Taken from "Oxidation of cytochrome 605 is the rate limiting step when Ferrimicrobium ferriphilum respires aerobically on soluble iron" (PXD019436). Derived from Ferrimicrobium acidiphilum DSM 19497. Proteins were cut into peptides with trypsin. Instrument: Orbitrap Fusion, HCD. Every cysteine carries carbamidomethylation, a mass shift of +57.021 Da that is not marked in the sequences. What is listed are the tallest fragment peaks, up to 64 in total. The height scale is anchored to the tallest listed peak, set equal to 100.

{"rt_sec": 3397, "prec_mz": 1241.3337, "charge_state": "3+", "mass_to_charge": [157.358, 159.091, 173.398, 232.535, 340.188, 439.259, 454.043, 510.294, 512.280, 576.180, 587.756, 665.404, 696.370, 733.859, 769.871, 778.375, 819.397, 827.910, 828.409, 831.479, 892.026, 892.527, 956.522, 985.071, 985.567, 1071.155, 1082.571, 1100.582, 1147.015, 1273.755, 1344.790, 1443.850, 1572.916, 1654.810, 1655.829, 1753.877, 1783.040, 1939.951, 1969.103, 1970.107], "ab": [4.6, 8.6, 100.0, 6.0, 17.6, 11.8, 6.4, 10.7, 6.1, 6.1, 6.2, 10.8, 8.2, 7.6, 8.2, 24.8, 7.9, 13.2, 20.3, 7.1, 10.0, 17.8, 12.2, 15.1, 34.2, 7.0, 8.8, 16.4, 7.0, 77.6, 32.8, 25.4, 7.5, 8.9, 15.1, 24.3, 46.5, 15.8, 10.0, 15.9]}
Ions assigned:
ion	m/z
y9+	831.479
y13+	1273.755
y14+	1344.790
y15+	1443.850
y16+	1572.916
y18+	1783.040
y18++	892.026
y19+	1969.103
y19++	985.071
b7+	665.404
b9+	956.522
b11+	1100.582
b17+	1654.810
b18+	1753.877
b19+	1939.951
b11-H2O+	1082.571
internal PLE	340.188
internal PLEV	439.259
internal PLEVA	510.294
immonium W	159.091
y18++ iso1	892.527
y19++ iso1	985.567
y19+ iso1	1970.107
Sequence: VPAVVAQQYGSPDGDAVVWPLEVAPFVVSIVGVGATK
Posterior probability: 90%
Modified residues: none | Monoisotopic mass: 3720.9767 Da | Precursor error: +0.7 ppm | Bond coverage: 11 of 36 | Protein match: Proline--tRNA ligase (proS, A0A0D8FWE4) | Position in protein: 443-479 | Measured neutral mass: 3720.979 Da